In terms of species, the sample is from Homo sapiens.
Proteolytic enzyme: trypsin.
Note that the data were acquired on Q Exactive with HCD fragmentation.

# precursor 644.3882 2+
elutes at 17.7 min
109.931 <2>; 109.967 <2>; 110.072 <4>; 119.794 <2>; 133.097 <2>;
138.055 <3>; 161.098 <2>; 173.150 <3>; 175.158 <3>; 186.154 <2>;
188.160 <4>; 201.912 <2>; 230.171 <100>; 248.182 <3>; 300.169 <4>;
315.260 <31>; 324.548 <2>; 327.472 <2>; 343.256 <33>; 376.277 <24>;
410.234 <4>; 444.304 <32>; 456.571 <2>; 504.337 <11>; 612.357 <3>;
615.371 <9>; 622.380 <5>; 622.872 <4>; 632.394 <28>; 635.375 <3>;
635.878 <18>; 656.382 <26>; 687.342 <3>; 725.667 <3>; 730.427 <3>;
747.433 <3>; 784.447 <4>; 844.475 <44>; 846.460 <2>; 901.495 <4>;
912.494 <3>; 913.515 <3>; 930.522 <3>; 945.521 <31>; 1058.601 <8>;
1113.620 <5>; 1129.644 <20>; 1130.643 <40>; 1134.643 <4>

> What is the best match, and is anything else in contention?
(tmt)-ITPDQQK(tmt)
Posterior probability: 99%
Next best: none

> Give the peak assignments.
[(376.277, "y1"), (504.337, "y2"), (632.394, "y3"), (844.475, "y5"), (945.521, "y6"), (343.256, "b1"), (444.304, "b2"), (656.382, "b4"), (784.447, "b5"), (912.494, "b6"), (615.371, "y3-NH3"), (315.260, "a1"), (635.375, "parent-H2O++"), (635.878, "parent-NH3++"), (230.171, "tag ion")]

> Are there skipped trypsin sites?
None were missed.

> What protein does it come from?
Ras-related protein Rab-8A (RAB8A, P61006), residues 191 to 197.

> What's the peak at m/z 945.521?
m/z 945.521 is identified as y6, representing the last 6 residues (TPDQQK), charge 1+.

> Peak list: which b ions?
b1, b2, b4, b5 and b6.